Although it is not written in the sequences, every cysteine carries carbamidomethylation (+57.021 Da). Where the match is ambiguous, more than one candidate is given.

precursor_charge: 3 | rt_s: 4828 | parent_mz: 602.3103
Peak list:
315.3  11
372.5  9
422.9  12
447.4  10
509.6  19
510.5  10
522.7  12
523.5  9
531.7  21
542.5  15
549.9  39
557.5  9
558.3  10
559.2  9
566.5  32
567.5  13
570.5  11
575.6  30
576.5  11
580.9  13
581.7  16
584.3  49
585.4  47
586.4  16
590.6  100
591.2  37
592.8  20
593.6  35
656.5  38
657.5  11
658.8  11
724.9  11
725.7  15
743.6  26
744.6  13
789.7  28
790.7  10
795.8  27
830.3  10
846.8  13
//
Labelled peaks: 557.5 -> y_5; 743.6 -> y_7; 422.9 -> y_8²⁺; 789.7 -> y_16²⁺; 846.8 -> y_17²⁺; 656.5 -> b_7-NH3; 531.7 -> y_10²⁺ or b_11²⁺; 657.5 -> b_7-NH3 M+1
Candidate: LNTTGVSAGCTADLLVGR
Conf.: 55%
Runners-up: LNEAKEEFTSGGPLGQK, probability 20%; something unlisted, probability 25%
The evidence is split between these peptides.

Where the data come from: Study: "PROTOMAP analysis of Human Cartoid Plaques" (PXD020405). The analysed material came from Homo sapiens. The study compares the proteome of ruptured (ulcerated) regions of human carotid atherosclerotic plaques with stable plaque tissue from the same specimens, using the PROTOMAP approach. Conditions of this sample: material: carotid atherosclerotic plaque tissue; clinical group: carotid atherosclerosis; method: SDS-PAGE in-gel tryptic digest, label-free LC-MS/MS; fraction: gel band 11. Proteins were proteolysed with trypsin. MS2 fragmentation method: CID. The fragment scans are low resolution (about ±0.5 m/z).